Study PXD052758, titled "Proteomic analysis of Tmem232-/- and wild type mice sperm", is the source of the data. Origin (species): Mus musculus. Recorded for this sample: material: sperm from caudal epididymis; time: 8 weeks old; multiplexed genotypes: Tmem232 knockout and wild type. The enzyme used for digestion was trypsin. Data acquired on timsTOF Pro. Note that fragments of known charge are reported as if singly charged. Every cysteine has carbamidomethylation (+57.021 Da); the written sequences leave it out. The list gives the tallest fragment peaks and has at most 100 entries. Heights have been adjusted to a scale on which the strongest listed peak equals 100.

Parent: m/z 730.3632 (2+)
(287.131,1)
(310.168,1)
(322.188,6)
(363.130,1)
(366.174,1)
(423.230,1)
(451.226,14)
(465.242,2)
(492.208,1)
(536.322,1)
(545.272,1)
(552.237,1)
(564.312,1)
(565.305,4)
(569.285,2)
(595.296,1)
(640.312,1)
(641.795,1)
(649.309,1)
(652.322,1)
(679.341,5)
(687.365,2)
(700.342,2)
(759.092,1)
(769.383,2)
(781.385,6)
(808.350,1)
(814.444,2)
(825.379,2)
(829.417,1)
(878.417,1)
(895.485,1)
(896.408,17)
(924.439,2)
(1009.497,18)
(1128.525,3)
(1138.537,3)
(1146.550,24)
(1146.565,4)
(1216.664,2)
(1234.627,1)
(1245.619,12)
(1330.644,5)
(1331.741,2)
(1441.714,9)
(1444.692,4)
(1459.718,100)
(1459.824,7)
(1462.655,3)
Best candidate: DVVHIDSEKDFR (0.99)
Mods: none | Elemental formula: C63H98N18O22 | Calculated monoisotopic mass: 1458.7103 Da | Share of listed intensity explained: 75% | Bonds covered: 7 of 11 | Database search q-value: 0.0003 | Protein's organism: Mus musculus | Order not fixed by the main ion series: D1-V2, S7-E8, K9-D10, F11-R12
Marked peaks: y2 = 322.188, internal HID = 366.174, b4 = 451.226, internal VHID = 465.242, b5 = 564.312, y4 = 565.305, b6 = 679.341, y6 = 781.385, y7 = 896.408, y8 = 1009.497, y9-H2O = 1128.525, b10 = 1138.537, y9 = 1146.550, y10 = 1245.619, prec = 1459.718